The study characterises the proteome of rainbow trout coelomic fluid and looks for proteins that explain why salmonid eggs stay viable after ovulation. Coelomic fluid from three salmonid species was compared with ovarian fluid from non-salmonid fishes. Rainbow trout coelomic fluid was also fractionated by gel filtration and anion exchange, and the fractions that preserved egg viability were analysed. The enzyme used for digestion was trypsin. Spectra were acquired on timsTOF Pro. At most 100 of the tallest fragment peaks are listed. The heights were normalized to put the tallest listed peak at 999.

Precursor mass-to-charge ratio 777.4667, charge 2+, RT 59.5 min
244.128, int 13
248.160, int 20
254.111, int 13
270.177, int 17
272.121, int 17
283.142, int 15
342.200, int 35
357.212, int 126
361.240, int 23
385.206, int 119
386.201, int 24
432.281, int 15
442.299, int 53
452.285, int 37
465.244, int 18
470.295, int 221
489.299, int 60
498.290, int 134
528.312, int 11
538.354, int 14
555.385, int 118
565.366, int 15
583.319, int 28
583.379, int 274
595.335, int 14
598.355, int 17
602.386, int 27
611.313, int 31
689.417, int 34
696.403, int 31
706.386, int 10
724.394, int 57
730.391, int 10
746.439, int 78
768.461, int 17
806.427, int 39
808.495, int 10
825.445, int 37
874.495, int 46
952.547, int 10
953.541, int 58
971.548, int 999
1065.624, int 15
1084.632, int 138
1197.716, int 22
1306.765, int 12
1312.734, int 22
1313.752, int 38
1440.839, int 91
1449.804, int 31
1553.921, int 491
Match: IKDLLPQGSIGALTK
Confidence in the match: 99%
Formula: C70H124N18O21; Precursor mass error: +0.0 ppm; Explained intensity: 82%; Cleavages seen: 13 of 14; Source protein: Leukocyte elastase inhibitor (LOC113059422, A0A6P6LGF5); Precursor neutral mass: 1552.919 Da; Order not shown by the fragments: T14-K15
What each peak is: 244.128 is int. KD, 248.160 is y2, 342.200 is int. DLL, 357.212 is b3, 361.240 is y3, 386.201 is int. QGSI, 432.281 is y4, 442.299 is a4, 452.285 is b4-H2O, 470.295 is b4, 489.299 is y5, 555.385 is a5, 565.366 is b5-H2O, 583.379 is b5, 602.386 is y6, 689.417 is y7, 746.439 is y8, 768.461 is precursor-H2O^2, 808.495 is b7, 874.495 is y9, 952.547 is b9, 953.541 is y10-H2O, 971.548 is y10, 1065.624 is b10, 1084.632 is y11, 1197.716 is y12, 1306.765 is b13, 1312.734 is y13, 1440.839 is y14, 1553.921 is precursor